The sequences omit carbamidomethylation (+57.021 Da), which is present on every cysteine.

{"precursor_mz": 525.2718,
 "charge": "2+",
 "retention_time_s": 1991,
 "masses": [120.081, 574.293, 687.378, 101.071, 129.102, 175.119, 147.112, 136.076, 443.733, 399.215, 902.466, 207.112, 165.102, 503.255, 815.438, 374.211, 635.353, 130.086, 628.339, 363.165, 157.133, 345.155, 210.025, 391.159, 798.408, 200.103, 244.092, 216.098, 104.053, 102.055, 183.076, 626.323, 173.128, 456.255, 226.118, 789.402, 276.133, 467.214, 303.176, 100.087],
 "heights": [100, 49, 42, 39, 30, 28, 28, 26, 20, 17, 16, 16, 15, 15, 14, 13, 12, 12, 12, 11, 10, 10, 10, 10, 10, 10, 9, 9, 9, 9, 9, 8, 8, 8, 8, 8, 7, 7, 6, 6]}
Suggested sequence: FSQLAEAQR [0.99]
Chemical formula: C45H72N14O15
Theoretical neutral mass: 1048.5302 Da
Mass error: -1.1 ppm
Bonds covered: 8 of 8
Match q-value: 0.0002
Protein match: G-patch domain-containing protein (AXG93_731s1100, A0A176VPK1)
Location: 263-271
Protein's organism: Marchantia polymorpha
Measured neutral mass: 1048.529 Da
Order not fixed by the main ion series: none
Ions assigned:
mz,ion
101.07,Imm-Q
102.06,Imm-E
120.08,Imm-F
175.12,y1
200.10,int(AQ)
207.11,a2
216.10,int(SQ)
303.18,y2
345.16,b3-H2O
363.17,b3
374.21,y3
399.22,y7-H2O²⁺
503.26,y4
574.29,y5
687.38,y6
798.41,y7-NH3
815.44,y7
902.47,y8

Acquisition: The sample analysed here came from Marchantia polymorpha. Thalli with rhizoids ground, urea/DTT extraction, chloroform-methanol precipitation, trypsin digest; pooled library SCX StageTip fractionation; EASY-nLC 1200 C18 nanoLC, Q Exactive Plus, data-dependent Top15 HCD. The sample: run type: fraction series; material: thallus with rhizoids; pooled conditions: Tak-1, Tak-2, Mpfer-1, Mpmri-1; extract: strong cation exchange fractionation; fraction: SCX fraction 5. Digestion protease: trypsin. Data were collected with HCD fragmentation on Q Exactive Plus.